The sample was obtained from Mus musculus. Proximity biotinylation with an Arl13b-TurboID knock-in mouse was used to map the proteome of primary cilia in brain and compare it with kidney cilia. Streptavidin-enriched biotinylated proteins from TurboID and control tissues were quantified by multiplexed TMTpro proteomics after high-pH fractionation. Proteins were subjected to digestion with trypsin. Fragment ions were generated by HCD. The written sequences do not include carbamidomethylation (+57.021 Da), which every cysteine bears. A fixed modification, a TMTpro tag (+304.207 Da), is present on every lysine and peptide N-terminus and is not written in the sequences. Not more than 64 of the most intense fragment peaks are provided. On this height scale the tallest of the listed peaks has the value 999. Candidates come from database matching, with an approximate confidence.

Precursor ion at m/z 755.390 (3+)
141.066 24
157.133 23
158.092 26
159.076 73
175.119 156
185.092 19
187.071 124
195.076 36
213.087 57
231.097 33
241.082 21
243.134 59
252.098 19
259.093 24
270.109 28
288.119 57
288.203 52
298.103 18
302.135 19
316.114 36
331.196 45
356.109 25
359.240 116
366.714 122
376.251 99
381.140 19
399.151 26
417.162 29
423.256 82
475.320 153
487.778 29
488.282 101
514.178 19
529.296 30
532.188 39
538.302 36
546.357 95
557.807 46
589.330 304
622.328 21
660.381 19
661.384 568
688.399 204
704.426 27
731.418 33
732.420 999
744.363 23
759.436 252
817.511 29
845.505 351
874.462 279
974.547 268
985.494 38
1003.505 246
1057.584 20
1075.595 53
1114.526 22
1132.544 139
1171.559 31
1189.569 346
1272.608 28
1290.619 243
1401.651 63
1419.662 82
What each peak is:
175.119,y1 +R
288.203,y2 +L
359.240,y3 +A
488.282,y4 +E
589.330,y5 +T
688.399,y6 +V
759.436,y7 +A
874.462,y8 +D
1003.505,y9 +E
1132.544,y10 +E
1189.569,y11 +G
1290.619,y12 +T
1419.662,y13 +E
376.251,b1 +A
475.320,b2 +V
546.357,b3 +A
661.384,b4 +D
732.420,b5 +A
845.505,b6 +L
974.547,b7 +E
1075.595,b8 +T
158.092,y1-NH3
985.494,y9-H2O
1171.559,y11-H2O
1272.608,y12-H2O
1401.651,y13-H2O
1057.584,b8-H2O
704.426,a5
817.511,a6
141.066,int TG-H2O
159.076,int TG
187.071,int AD
213.087,int ET-H2O
231.097,int ET
241.082,int EE-H2O
243.134,int LE
259.093,int EE
270.109,int ETG-H2O
288.119,int ETG
298.103,int GEE-H2O
302.135,int TEA
316.114,int GEE
417.162,int ETGE
Proposed peptide: AVADALETGEEDAVTEALR (99%)
Modifications: only the fixed ones
Intensity explained: 89%
Backbone bonds with an ion: 18 of 18
Protein match: Chaperone Ric-8A (Ric8a, Q3TIR3)
Taxon: Mus musculus